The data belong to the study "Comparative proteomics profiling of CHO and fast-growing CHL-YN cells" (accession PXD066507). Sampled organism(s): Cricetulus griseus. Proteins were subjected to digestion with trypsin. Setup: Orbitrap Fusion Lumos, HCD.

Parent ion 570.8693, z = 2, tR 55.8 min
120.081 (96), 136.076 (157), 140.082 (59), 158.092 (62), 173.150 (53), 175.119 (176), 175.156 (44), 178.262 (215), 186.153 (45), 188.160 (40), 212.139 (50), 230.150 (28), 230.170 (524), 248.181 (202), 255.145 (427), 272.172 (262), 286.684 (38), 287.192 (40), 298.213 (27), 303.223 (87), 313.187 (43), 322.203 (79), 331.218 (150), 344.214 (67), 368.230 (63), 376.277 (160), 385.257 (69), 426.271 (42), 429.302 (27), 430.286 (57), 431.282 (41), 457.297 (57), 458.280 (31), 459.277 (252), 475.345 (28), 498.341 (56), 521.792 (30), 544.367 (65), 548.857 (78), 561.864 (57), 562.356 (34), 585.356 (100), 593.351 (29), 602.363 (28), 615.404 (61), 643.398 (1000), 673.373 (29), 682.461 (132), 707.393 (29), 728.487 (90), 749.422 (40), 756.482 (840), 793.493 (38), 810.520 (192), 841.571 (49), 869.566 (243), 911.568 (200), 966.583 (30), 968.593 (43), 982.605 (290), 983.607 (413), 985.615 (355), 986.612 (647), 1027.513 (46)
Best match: [TMT6plex]-TQLALLPR
Assignment confidence: high, 99%
Other contenders: none close
Elemental formula: C49[13C]4H94N13[15N]O13; Calculated mass: 1139.7229 Da; Error: +1.0 ppm; Neutral mass: 1139.724 Da; Residues the ladder does not order: L3-A4
Peaks accounted for: 175.119 = y1; 272.172 = y2; 385.257 = y3; 498.341 = y4; 682.461 = y6; 810.520 = y7; 331.218 = b1; 459.277 = b2; 643.398 = b4; 756.482 = b5; 869.566 = b6; 158.092 = y1-NH3; 255.145 = y2-NH3; 368.230 = y3-NH3; 793.493 = y7-NH3; 303.223 = a1; 431.282 = a2; 544.367 = a3; 615.404 = a4; 728.487 = a5; 841.571 = a6; 561.864 = p-H2O++; 562.356 = p-NH3++; 298.213 = int(LAL); 313.187 = int(QLA); 426.271 = int(QLAL); 230.170 = whole tag